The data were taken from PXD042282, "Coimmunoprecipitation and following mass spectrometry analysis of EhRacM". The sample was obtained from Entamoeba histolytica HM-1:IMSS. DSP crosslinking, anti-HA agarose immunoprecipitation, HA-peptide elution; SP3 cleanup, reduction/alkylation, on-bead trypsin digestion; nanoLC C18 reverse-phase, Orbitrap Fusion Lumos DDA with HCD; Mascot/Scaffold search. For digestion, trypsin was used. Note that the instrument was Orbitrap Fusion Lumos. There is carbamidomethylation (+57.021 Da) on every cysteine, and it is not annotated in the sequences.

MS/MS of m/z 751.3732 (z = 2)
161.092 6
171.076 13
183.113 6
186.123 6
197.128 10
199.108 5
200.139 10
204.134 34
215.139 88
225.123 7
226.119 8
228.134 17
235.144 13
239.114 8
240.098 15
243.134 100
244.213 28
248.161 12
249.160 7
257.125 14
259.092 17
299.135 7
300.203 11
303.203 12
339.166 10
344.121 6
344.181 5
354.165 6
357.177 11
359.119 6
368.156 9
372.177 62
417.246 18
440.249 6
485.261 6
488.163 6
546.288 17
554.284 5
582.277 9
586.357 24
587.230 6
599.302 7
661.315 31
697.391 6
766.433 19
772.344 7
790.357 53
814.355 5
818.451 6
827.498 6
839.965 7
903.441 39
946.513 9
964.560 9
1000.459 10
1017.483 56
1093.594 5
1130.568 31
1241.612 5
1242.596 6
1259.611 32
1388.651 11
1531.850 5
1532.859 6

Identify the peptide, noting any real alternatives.
IEELNLEDENVGK
Confidence: 99%

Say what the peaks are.
204.134: y(2)+
303.203: y(3)+
417.246: y(4)+
546.288: y(5)+
661.315: y(6)+
790.357: y(7)+
903.441: y(8)+
1017.483: y(9)+
1130.568: y(10)+
1259.611: y(11)+
1388.651: y(12)+
243.134: b(2)+
372.177: b(3)+
485.261: b(4)+
599.302: b(5)+
186.123: y(2)-H2O+
772.344: y(7)-H2O+
1000.459: y(9)-NH3+
225.123: b(2)-H2O+
354.165: b(3)-H2O+
582.277: b(5)-NH3+
215.139: a(2)+
344.181: a(3)+
200.139: internal LN-CO
228.134: internal LN
259.092: internal EE
339.166: internal ELN-H2O
357.177: internal ELN
359.119: internal DEN
488.163: internal EDEN
Probable co-eluting peptide: STQQQFPTIQQHIQPQITK (3+, m/z 751.07): y(2)+ 248.161, y(5)+ 586.357, y(7)+ 827.498, y(8)+ 964.560, y(13)+ 1531.850